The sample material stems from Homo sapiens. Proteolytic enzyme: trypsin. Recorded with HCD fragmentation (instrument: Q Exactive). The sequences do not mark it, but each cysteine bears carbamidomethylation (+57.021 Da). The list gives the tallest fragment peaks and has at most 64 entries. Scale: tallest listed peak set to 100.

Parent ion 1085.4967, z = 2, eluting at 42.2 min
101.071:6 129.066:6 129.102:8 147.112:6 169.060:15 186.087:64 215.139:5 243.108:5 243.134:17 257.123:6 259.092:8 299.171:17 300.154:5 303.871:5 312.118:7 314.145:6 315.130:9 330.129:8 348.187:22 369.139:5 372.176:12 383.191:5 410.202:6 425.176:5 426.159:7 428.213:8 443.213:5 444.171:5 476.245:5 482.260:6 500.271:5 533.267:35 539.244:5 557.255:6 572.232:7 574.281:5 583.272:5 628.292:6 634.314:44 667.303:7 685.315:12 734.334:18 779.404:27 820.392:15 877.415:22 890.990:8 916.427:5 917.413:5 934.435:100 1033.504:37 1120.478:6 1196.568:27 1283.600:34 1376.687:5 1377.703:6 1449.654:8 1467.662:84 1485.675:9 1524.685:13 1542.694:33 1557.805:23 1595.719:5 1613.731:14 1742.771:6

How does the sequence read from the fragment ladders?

The neutral mass is 2168.979 Da for the 2+ precursor at m/z 1085.4967.

Start at 19.018 (water plus a proton) and follow the y series from the C-terminus:
y1 147.112: +128.094 = K
y? 348.187: +201.075 = possibly N + S
y? 476.245: +128.058 = Q
y? 533.267: +57.022 = G
y? 634.314: +101.047 = T
y? 820.392: +186.078 = W
y? 877.415: +57.023 = G
y? 934.435: +57.020 = G
y? 1033.504: +99.069 = V
y? 1196.568: +163.064 = Y
y? 1283.600: +87.032 = S
y? 1485.675: +202.075 = possibly A + M, or D + S
y? 1542.694: +57.019 = G
y? 1613.731: +71.037 = A
y? 1742.771: +129.040 = E
From the end of the y ladder to the whole peptide (MH+): 427.22 = a gap (residues unknown)

b series, N-terminal residue first, counted from a proton (1.007):
b2 186.087: +185.080 = possibly A + N, or G + Q
b3 299.171: +113.084 = L/I
b4 428.213: +129.042 = E
b5 557.255: +129.042 = E
b6 628.292: +71.037 = A
b7 685.315: +57.023 = G

Result: <gap 185.080>LEEAG<gap 202.075>SYVGGWTGQ<gap 201.075>K, incomplete where a mass is shown. L = Leu or Ile.

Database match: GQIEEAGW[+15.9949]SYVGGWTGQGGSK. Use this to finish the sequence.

185.080 Da is GQ, whose residues add up to 185.080.
202.075 Da is W[+15.9949], whose residues add up to 202.074.
201.075 Da is GGS, whose residues add up to 201.075.
The peptide's calculated mass is 2168.976 Da.

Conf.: 0.90
Marked peaks:
  147.112 y1 +K
  348.187 y4 +GGS
  476.245 y5 +Q
  533.267 y6 +G
  634.314 y7 +T
  820.392 y8 +W
  877.415 y9 +G
  934.435 y10 +G
  1033.504 y11 +V
  1196.568 y12 +Y
  1283.600 y13 +S
  1485.675 y14 +W[+15.9949]
  1542.694 y15 +G
  1613.731 y16 +A
  1742.771 y17 +E
  186.087 b2 +GQ
  299.171 b3 +I
  428.213 b4 +E
  557.255 b5 +E
  628.292 b6 +A
  685.315 b7 +G
  129.102 y1-H2O
  916.427 y10-H2O
  917.413 y10-NH3
  1467.662 y14-H2O
  734.334 y14-H2O++
  1524.685 y15-H2O
  1595.719 y16-H2O
  169.060 b2-NH3
  410.202 b4-H2O
  539.244 b5-H2O
  667.303 b7-H2O
  129.066 internal-AG
  215.139 internal-IE-CO
  243.108 internal-GQG
  243.134 internal-IE
  259.092 internal-EE
  312.118 internal-EEA-H2O
  330.129 internal-EEA
  372.176 internal-IEE
  443.213 internal-IEEA
  101.071 immonium Q